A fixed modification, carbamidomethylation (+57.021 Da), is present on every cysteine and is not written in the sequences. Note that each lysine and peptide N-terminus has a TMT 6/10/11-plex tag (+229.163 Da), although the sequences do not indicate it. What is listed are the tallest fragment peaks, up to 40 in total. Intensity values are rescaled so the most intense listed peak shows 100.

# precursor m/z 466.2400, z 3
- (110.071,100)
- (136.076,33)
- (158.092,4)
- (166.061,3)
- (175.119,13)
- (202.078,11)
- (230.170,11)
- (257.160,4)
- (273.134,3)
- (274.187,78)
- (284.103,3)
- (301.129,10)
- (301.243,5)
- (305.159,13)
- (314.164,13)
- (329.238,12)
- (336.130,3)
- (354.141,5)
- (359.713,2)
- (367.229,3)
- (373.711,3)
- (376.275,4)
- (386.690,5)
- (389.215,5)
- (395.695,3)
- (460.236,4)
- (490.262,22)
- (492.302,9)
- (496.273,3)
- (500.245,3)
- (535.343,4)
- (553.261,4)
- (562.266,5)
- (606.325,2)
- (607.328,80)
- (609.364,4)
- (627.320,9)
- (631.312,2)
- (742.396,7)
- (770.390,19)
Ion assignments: 175.12 y1 +R | 274.19 y2 +V | 389.22 y3 +D | 490.26 y4 +T | 627.32 y5 +H | 314.16 y5^2+ | 395.70 y6^2+ +Y | 329.24 b1 +V | 492.30 b2 +Y | 607.33 b3 +D | 770.39 b4 +Y | 562.27 b7^2+ +HTD | 158.09 y1-NH3 | 257.16 y2-NH3 | 305.16 y5-H2O^2+ | 386.69 y6-H2O^2+ | 553.26 b7-H2O^2+ | 301.24 a1 | 742.40 a4 | 460.24 precursor-H2O^3+ | 273.13 int YH-CO | 301.13 int YH | 336.13 int HTD-H2O | 354.14 int HTD | 110.07 imm. H | 136.08 imm. Y | 230.17 tag ion
Proposed peptide: VYDYHTDVR - 0.99
Mods: only the fixed ones | Elemental formula: C60[13C]4H94N15[15N]O19 | Precursor mass error: -0.3 ppm | Cleavages seen: 8 of 8 | Measured neutral mass: 1395.698 Da | Order not fixed by the main ion series: none

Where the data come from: The sample was obtained from Chryseobacterium sp. P567. Experimental condition: strain: WX1; material: cells; time: 24 h; medium: doxycycline degradation medium. The protein sample was treated with trypsin for digestion. Instrument: Orbitrap Exploris 480; fragmentation: HCD.